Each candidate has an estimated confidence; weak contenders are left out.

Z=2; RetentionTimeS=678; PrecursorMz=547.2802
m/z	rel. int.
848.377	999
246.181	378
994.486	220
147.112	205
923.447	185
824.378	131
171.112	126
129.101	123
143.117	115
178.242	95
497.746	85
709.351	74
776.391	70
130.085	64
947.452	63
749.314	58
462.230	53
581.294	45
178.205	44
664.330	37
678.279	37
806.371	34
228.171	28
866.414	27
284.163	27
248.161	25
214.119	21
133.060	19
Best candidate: VAVDQPTDVK + a sodium ion in place of a proton (+21.982 Da) (site open) (prob. 90%)
From protein: Uncharacterized protein (I4F81_000079, A0ACC3BHV6); Residues: 87-96; Precursor neutral mass: 1092.546 Da
Explained peaks: y1-18 = 129.101 | y1-17 = 130.085 | a2 = 143.117 | y1 = 147.112 | b2 = 171.112 | y2-18 = 228.171 | y2 = 246.181 | y8^2 = 462.230 | y9^2 = 497.746 | y5 = 581.294 | y6 = 709.351 | y7-18 = 806.371 | y7 = 824.378 | b8 = 848.377 | y8 = 923.447 | b9 = 947.452 | y9 = 994.486

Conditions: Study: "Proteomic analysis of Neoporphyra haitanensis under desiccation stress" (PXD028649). The sample is from Pyropia haitanensis. Conditions of this sample: material: thalli; treatment: desiccation to 5% relative water content. Protein digestion was performed with trypsin. Spectra were acquired by HCD fragmentation; the instrument was Orbitrap Fusion Lumos.